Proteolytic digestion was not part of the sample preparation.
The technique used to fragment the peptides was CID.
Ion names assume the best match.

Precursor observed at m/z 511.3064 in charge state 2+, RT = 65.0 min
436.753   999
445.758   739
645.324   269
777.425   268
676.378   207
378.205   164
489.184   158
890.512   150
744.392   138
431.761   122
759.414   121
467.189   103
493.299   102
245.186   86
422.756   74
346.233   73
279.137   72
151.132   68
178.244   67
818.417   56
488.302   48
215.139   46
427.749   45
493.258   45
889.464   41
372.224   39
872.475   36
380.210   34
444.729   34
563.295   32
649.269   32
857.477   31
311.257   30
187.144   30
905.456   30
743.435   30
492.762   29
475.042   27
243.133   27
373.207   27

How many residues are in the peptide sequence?
Peptide length = 9 residues.

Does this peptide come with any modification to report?
Modifications to report: none.

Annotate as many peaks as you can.
245.186 → y2 +IL
346.233 → y3 +T
563.295 → b5
676.378 → b6 +L
777.425 → b7 +T
890.512 → b8 +I
445.758 → b8++
759.414 → b7-H2O
380.210 → b7-H2O++
436.753 → b8-H2O++
187.144 → internal LT-CO
215.139 → internal LT
373.207 → internal SALT

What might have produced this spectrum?
TRFSALTIL
Match confidence: very strong, 99%

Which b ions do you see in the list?
b5, b6, b7 and b8.

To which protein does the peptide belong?
tRNA (32-2'-O)-methyltransferase regulator THADA (THADA, Q6YHU6), residues 751 to 759.